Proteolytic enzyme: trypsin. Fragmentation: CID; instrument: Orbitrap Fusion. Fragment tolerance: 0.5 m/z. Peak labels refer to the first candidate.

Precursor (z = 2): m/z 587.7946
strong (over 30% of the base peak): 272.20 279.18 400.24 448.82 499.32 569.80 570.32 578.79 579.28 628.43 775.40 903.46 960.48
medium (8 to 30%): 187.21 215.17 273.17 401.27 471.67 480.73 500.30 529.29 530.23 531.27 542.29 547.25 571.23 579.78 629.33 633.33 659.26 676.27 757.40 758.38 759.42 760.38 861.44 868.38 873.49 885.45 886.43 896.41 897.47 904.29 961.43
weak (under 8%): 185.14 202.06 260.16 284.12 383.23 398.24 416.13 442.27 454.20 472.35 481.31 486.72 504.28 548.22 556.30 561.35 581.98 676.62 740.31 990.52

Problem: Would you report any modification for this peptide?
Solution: No, nothing to report.

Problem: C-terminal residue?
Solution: Arginine (R)

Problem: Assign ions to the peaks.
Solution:
mz,ion
272.20,y2
400.24,y3
499.32,y4
628.43,y5
759.42,y6
873.49,y7
960.48,y8
480.73,y8²⁺
531.27,y9²⁺
215.17,b2
416.13,b4
547.25,b5
676.27,b6
775.40,b7
903.46,b8
383.23,y3-NH3
481.31,y4-H2O
284.12,b3-H2O
398.24,b4-H2O
529.29,b5-H2O
530.23,b5-NH3
659.26,b6-NH3
757.40,b7-H2O
758.38,b7-NH3
885.45,b8-H2O
886.43,b8-NH3
187.21,a2
579.28,precursor-H2O²⁺
401.27,y3 13C
500.30,y4 13C
548.22,b5 13C
629.33,y5 13C
760.38,y6 13C
904.29,b8 13C
961.43,y8 13C

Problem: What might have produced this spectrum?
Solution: LTSNMEVQPR (high)